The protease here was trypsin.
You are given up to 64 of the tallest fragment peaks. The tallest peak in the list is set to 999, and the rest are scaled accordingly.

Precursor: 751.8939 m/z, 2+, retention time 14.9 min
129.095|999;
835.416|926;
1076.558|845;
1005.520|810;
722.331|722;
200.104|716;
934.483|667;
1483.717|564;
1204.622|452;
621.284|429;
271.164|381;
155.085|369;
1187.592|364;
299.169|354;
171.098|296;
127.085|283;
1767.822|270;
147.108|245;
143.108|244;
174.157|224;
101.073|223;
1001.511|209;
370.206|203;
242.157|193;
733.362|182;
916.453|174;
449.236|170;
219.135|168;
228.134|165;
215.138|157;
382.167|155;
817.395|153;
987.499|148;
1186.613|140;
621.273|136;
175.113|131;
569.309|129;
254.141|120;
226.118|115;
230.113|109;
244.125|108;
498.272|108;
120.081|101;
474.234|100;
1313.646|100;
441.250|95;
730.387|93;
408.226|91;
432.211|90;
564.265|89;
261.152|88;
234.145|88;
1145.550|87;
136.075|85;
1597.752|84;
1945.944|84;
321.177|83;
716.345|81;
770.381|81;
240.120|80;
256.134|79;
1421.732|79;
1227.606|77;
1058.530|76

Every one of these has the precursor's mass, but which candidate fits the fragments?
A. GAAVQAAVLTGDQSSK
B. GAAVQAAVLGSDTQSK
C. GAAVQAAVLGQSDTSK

A; GAAVQAAVLTGDQSSK. Matched b and y fragment ions: 15 for A, 11 for B and 11 for C.

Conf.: confident
Assignments: 234.145 [y2]; 321.177 [y3]; 449.236 [y4]; 564.265 [y5]; 621.284 [y6]; 722.331 [y7]; 835.416 [y8]; 934.483 [y9]; 1005.520 [y10]; 1076.558 [y11]; 1204.622 [y12]; 200.104 [b3]; 299.169 [b4]; 498.272 [b6]; 569.309 [b7]; 432.211 [y4-NH3]; 1186.613 [y12-H2O]; 1187.592 [y12-NH3]; 215.138 [int LT]; 228.134 [int VQ]; 370.206 [int AAVQ]